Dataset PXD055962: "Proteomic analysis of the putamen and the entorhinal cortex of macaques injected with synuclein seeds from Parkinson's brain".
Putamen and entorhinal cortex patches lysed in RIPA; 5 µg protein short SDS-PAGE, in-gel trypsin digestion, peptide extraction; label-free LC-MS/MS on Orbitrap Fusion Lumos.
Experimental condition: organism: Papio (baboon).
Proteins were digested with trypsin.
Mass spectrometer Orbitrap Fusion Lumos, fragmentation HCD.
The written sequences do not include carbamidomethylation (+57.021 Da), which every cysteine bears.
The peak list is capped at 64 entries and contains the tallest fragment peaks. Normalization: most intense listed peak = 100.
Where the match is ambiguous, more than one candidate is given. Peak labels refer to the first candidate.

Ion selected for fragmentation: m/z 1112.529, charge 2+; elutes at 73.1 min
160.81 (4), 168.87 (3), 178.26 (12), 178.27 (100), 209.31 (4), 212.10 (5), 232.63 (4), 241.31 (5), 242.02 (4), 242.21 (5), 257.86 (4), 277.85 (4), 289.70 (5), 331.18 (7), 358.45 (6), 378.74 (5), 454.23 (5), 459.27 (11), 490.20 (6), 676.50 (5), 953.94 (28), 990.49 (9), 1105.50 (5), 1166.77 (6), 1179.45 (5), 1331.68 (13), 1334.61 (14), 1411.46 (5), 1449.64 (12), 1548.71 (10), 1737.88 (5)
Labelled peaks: {"y4": 459.27, "y9": 990.49, "y10": 1105.50, "y12": 1334.61, "y13": 1449.64, "y14": 1548.71, "y18^2": 953.94, "internal PGG": 212.10}
Sequence: LGFPGGFVDTQDSSLEDGLNR
Est. probability: 0.90
Lower-ranked matches: none close
Modified residues: none | Calculated mass: 2223.0444 Da | Intensity explained: 30% | Backbone bonds with an ion: 7 of 20 | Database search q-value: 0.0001 | Protein: U8 snoRNA-decapping enzyme (NUDT16, A0A096MTN4) | Protein positions: 55-75 | Neutral mass: 2223.043 Da